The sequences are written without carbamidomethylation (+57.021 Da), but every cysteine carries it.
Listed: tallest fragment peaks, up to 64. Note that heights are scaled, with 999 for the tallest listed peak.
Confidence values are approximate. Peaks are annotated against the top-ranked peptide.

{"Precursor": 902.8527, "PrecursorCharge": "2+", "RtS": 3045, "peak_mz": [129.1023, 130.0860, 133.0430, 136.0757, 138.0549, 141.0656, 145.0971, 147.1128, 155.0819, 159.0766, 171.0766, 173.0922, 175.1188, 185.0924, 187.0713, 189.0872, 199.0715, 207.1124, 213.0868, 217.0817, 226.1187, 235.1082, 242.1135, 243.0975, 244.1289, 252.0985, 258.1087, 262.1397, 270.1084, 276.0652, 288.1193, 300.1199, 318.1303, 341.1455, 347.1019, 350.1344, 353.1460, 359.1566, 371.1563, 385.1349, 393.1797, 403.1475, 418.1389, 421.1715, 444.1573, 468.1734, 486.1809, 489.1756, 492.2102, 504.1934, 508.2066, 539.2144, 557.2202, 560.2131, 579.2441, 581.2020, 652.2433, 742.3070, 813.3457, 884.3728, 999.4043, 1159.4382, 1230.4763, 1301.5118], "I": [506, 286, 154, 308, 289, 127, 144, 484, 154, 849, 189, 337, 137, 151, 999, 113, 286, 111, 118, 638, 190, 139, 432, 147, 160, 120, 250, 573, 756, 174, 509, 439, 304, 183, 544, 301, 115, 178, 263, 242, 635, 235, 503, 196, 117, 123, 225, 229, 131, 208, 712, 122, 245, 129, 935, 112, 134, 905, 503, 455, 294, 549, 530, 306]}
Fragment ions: y1+ +K (147.1128), y2+ +D (262.1397), y3+ +M (393.1797), y4+ +D (508.2066), y5+ +A (579.2441), y6+ +Y (742.3070), y7+ +A (813.3457), y9+ +DA (999.4043), y10+ +C (1159.4382), y11+ +A (1230.4763), y12+ +A (1301.5118), b2+ +DA (187.0713), b3+ +T (288.1193), b4+ +D (403.1475), b5+ +T (504.1934), y1-H2O+ (129.1023), y1-NH3+ (130.0860), y2-H2O+ (244.1289), b3-H2O+ (270.1084), b4-H2O+ (385.1349), b5-H2O+ (486.1809), b6-H2O+ (557.2202), a2+ (159.0766), internal AT-CO (145.0971), internal AT-H2O (155.0819), internal AT (173.0922), internal TD-CO (189.0872), internal TD-H2O (199.0715), internal AY-CO (207.1124), internal TD (217.0817), internal AY (235.1082), internal DAA (258.1087), internal CD (276.0652), internal TDT-H2O (300.1199), internal TDT (318.1303), internal ACD (347.1019), internal YAD (350.1344), internal DTAA (359.1566), internal AACD (418.1389), internal DAAY (421.1715), immonium C(cam) (133.0430), immonium Y (136.0757)
Sequence: DATDTAACDAAYADMDK
Assignment confidence: high, 99%
Formula: C71H109N19O32S2
Calculated mass: 1803.6927 Da
Error: -1.1 ppm
Share of listed intensity explained: 81%
Cleavages seen: 14 of 16
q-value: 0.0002
Protein match: Conserved domain protein (TDE_0572, Q73Q71)
Residues: 208-224
Taxon: Treponema denticola
Measured neutral mass: 1803.691 Da
Order taken from the database: D1-A2, D9-A10

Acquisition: Material from Treponema denticola ATCC 35405 was analysed. Sample details: strain: ATCC 35405. Proteolysis was carried out with trypsin. The data come from Q Exactive.